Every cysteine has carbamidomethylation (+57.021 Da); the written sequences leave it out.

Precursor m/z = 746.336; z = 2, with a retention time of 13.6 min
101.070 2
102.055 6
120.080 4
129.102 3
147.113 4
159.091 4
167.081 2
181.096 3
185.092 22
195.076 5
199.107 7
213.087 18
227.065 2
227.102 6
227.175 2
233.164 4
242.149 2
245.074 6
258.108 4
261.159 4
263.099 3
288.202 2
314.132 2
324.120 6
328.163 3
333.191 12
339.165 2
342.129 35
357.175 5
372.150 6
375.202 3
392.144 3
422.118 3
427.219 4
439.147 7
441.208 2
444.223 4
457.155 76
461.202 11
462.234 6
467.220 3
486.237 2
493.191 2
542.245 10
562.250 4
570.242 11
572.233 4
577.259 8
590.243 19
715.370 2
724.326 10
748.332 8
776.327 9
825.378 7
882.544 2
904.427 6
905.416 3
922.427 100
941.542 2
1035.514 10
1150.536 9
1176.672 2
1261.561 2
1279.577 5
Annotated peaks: 147.113 y1 | 333.191 y2 | 462.234 y3 | 577.259 y4 | 724.326 y5 | 825.378 y6 | 922.427 y7 | 1035.514 y8 | 1150.536 y9 | 1279.577 y10 | 213.087 b2 | 342.129 b3 | 457.155 b4 | 570.242 b5 | 129.102 y1-H2O | 444.223 y3-H2O | 904.427 y7-H2O | 1261.561 y10-H2O | 195.076 b2-H2O | 324.120 b3-H2O | 439.147 b4-H2O | 185.092 a2 | 314.132 a3 | 542.245 a5 | 181.096 int. PT-H2O | 199.107 int. PT | 227.065 int. ED-H2O | 227.102 int. PE | 245.074 int. ED | 392.144 int. FDE | 427.219 int. DIPT | 461.202 int. PTFD | 493.191 int. TFDE | 590.243 int. PTFDE | 776.327 int. PTFDEW | 102.055 imm(E) | 120.080 imm(F) | 159.091 imm(W)
Possible peptides:
1) DPEDIPTFDEWK - near certain
Calculated monoisotopic mass: 1490.6565 Da
Share of listed intensity explained: 85%
Backbone bonds with an ion: 10 of 11
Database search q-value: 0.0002
Order not shown by the fragments: D1-P2

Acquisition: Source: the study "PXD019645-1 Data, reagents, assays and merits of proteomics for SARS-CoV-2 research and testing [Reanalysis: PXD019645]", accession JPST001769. Proteolysis was carried out with trypsin. The spectra were recorded on Orbitrap Fusion Lumos.